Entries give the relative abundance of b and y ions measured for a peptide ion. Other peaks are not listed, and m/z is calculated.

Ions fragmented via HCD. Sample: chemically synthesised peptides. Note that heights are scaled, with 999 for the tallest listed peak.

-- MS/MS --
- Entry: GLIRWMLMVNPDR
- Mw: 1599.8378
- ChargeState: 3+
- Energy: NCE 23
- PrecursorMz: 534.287
	171.113 (int. 38) <b2>
	175.119 (int. 62) <y1>
	194.103 (int. 60) <y3^2>
	251.124 (int. 73) <y4^2>
	300.659 (int. 159) <y5^2>
	366.179 (int. 125) <y6^2>
	379.213 (int. 130) <b6^2>
	387.199 (int. 583) <y3>
	422.721 (int. 58) <y7^2>
	435.755 (int. 219) <b7^2>
	440.298 (int. 27) <b4>
	501.242 (int. 999) <y4>
	550.809 (int. 139) <b9^2>
	600.310 (int. 810) <y5>
	607.830 (int. 42) <b10^2>
	626.377 (int. 31) <b5>
	659.331 (int. 66) <y10^2>
	715.873 (int. 287) <y11^2>
	731.350 (int. 522) <y6>
	757.418 (int. 365) <b6>
	844.435 (int. 124) <y7>
	870.502 (int. 661) <b7>
	1001.542 (int. 601) <b8>
	1100.611 (int. 87) <b9>

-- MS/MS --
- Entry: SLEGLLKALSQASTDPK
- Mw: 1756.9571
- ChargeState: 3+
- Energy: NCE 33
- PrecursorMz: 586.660
	147.113 (int. 61) <y1>
	201.123 (int. 416) <b2>
	244.166 (int. 999) <y2>
	330.166 (int. 54) <b3>
	359.193 (int. 24) <y3>
	387.187 (int. 38) <b4>
	460.240 (int. 29) <y4>
	500.271 (int. 36) <b5>
	547.272 (int. 121) <y5>
	573.312 (int. 73) <y11^2>
	613.356 (int. 28) <b6>
	618.309 (int. 162) <y6>
	629.854 (int. 70) <y12^2>
	686.396 (int. 28) <y13^2>
	714.906 (int. 230) <y14^2>
	746.368 (int. 46) <y7>
	779.428 (int. 422) <y15^2>
	812.488 (int. 100) <b8>
	833.400 (int. 120) <y8>
	925.572 (int. 49) <b9>
	946.484 (int. 86) <y9>
	1012.604 (int. 21) <b10>
	1017.521 (int. 162) <y10>
	1145.616 (int. 44) <y11>

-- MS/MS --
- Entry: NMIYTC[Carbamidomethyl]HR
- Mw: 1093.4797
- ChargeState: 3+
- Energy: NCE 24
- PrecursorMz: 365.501
	156.593 (int. 16) <y2^2>
	175.119 (int. 118) <y1>
	236.608 (int. 39) <y3^2>
	246.091 (int. 59) <b2>
	287.132 (int. 175) <y4^2>
	312.178 (int. 131) <y2>
	359.175 (int. 19) <b3>
	368.663 (int. 999) <y5^2>
	425.205 (int. 290) <y6^2>
	472.209 (int. 286) <y3>
	490.726 (int. 57) <y7^2>
	573.256 (int. 601) <y4>
	736.320 (int. 332) <y5>
	849.404 (int. 21) <y6>

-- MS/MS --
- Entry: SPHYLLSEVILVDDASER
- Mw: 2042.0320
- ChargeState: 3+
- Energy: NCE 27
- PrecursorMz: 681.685
	175.119 (int. 86) <y1>
	243.111 (int. 56) <b4^2>
	391.194 (int. 52) <y3>
	452.722 (int. 57) <y8^2>
	462.231 (int. 143) <y4>
	464.232 (int. 111) <b8^2>
	513.766 (int. 322) <b9^2>
	570.308 (int. 202) <b10^2>
	577.258 (int. 218) <y5>
	692.285 (int. 703) <y6>
	711.382 (int. 124) <b6>
	791.353 (int. 999) <y7>
	904.437 (int. 470) <y8>
	927.457 (int. 252) <b8>
	1017.521 (int. 150) <y9>
	1026.526 (int. 453) <b9>
	1139.609 (int. 296) <b10>
	1252.694 (int. 89) <b11>

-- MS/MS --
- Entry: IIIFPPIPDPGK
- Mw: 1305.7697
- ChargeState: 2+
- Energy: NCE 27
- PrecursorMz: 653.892
	147.113 (int. 287) <y1>
	227.175 (int. 907) <b2>
	301.187 (int. 248) <y3>
	340.259 (int. 493) <b3>
	410.732 (int. 253) <y8^2>
	513.267 (int. 242) <y5>
	723.404 (int. 273) <y7>
	820.456 (int. 999) <y8>
	967.525 (int. 290) <y9>
	1080.609 (int. 476) <y10>

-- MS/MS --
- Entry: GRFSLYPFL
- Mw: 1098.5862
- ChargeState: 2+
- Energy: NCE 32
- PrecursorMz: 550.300
	132.102 (int. 77) <y1>
	214.130 (int. 12) <b2>
	279.170 (int. 105) <y2>
	281.161 (int. 5) <b5^2>
	362.692 (int. 35) <b6^2>
	376.223 (int. 207) <y3>
	411.219 (int. 55) <b7^2>
	448.230 (int. 22) <b4>
	539.286 (int. 13) <y4>
	561.314 (int. 191) <b5>
	724.378 (int. 999) <b6>
	968.499 (int. 120) <b8>

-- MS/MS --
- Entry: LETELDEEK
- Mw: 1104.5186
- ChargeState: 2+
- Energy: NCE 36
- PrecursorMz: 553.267
	147.113 (int. 160) <y1>
	243.134 (int. 572) <b2>
	276.155 (int. 312) <y2>
	344.182 (int. 95) <b3>
	405.198 (int. 230) <y3>
	520.225 (int. 402) <y4>
	633.309 (int. 539) <y5>
	762.352 (int. 237) <y6>
	863.399 (int. 999) <y7>
	992.442 (int. 268) <y8>

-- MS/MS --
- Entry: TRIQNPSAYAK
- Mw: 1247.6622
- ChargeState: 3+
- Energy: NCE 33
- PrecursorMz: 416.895
	147.113 (int. 718) <y1>
	186.124 (int. 37) <b3^2>
	218.150 (int. 542) <y2>
	250.153 (int. 28) <b4^2>
	258.156 (int. 568) <b2>
	318.671 (int. 449) <y6^2>
	371.240 (int. 438) <b3>
	381.213 (int. 409) <y3>
	452.250 (int. 358) <y4>
	499.299 (int. 939) <b4>
	539.282 (int. 623) <y5>
	574.315 (int. 58) <y10^2>
	613.342 (int. 999) <b5>
	636.335 (int. 807) <y6>

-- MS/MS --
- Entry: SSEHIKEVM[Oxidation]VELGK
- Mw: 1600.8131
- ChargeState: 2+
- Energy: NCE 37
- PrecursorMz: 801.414
	147.113 (int. 582) <y1>
	204.134 (int. 995) <y2>
	317.218 (int. 463) <y3>
	441.173 (int. 999) <b4>
	529.253 (int. 186) <b9^2>
	554.257 (int. 377) <b5>
	682.352 (int. 227) <b6>
	811.394 (int. 188) <b7>
	910.463 (int. 229) <b8>
	1048.571 (int. 212) <y9>